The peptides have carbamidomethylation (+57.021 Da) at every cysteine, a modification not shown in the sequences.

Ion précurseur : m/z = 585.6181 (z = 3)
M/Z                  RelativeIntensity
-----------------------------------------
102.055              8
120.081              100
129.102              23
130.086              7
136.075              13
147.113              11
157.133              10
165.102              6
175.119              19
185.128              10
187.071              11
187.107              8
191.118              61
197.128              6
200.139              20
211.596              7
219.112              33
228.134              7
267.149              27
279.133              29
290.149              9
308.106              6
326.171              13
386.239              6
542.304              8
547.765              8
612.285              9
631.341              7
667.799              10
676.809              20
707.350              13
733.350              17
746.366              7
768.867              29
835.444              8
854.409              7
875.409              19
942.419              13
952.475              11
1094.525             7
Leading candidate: AFALEESGDKSTLACR (0.99)
PTMs: only the fixed ones
Precursor error: +1.1 ppm
Bonds covered: 8 of 15
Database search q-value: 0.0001
Measured neutral mass: 1753.832 Da
Order not shown by the fragments: A1-F2, S7-D9, S11-C15
Identified fragments:
imm. F 120.081
a2 191.118
b2 219.112
y14++ 768.867
y12++ 676.809
y1 175.119
y13++ 733.350
y6 707.350
AL-CO internal 157.133
y12-H2O++ 667.799
AL internal 185.128
y11++ 612.285
b3 290.149
y10++ 547.765
y7 835.444
imm. E 102.055
y10 1094.525

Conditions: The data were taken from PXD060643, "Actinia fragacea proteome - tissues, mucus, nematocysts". organism=Actinia fragacea. The sample: material: nematocysts; extract: SDT buffer protein extract, trypsin digest. Enzymatic digestion was performed using trypsin. Acquisition instrument: Q Exactive HF.